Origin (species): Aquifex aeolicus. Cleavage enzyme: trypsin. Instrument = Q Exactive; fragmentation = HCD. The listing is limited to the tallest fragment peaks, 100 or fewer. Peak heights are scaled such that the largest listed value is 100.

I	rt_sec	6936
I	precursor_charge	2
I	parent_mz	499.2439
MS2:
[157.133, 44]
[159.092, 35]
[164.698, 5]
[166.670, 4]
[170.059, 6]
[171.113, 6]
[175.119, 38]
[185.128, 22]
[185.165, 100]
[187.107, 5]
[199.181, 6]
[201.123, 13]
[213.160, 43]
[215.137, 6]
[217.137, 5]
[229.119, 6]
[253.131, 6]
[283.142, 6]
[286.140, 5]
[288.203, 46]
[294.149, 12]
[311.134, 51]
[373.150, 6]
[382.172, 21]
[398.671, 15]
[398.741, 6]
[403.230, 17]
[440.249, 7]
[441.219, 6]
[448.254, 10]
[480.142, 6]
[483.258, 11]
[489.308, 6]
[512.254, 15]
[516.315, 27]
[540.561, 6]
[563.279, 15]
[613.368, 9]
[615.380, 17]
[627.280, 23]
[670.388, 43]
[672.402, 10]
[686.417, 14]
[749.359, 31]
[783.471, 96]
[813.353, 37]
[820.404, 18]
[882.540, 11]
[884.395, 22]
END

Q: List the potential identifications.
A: IAWDAFM(ox)K - 99%

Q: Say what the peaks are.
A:
294.149	y2
441.219	y3
512.254	y4
627.280	y5
813.353	y6
884.395	y7
185.128	b2
448.254	y4-CH4SO
563.279	y5-CH4SO
749.359	y6-CH4SO
398.671	y6-NH3++
820.404	y7-CH4SO
157.133	a2
373.150	internal AWD
159.092	imm. W
Probably co-isolated: IVLGLPLDR [z=2] - y1 175.119, b2 213.160, y3 403.230, y5 613.368, y6 670.388, y7 783.471, y8 882.540